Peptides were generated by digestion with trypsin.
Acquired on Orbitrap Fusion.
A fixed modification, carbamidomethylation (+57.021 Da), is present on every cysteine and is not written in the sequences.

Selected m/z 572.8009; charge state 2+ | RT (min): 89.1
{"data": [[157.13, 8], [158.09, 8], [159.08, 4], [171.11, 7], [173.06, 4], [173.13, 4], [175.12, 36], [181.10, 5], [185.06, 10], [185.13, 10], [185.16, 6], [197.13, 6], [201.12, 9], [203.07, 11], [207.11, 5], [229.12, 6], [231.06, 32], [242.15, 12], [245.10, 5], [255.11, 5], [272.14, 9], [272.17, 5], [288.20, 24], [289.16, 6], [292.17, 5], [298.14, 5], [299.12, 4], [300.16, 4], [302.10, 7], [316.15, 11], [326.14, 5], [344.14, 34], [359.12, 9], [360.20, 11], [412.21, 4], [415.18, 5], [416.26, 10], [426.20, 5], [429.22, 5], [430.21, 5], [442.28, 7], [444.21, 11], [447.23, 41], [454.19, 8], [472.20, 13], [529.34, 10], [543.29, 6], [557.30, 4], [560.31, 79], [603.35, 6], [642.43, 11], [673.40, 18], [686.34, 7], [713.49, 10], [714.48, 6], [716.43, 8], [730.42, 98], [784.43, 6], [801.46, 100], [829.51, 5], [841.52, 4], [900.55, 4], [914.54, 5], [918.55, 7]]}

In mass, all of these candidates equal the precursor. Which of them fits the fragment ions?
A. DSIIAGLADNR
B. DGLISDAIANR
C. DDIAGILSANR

Option C.

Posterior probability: 0.99
Peak labels:
157.13  int(IA-CO)
158.09  y1-NH3
159.08  int(SA)
171.11  int(GI)
173.13  int(LS-CO)
175.12  y1
185.13  int(IA)
201.12  int(LS)
203.07  a2
229.12  int(DI)
231.06  b2
242.15  int(IAG)
272.14  y2-NH3
289.16  y2
300.16  int(DIA)
316.15  a3
344.14  b3
360.20  y3
415.18  b4
429.22  y4-H2O
430.21  y4-NH3
444.21  a5
447.23  y4
454.19  b5-H2O
472.20  b5
543.29  y5-NH3
560.31  y5
673.40  y6
730.42  y7
784.43  y8-NH3
801.46  y8
914.54  y9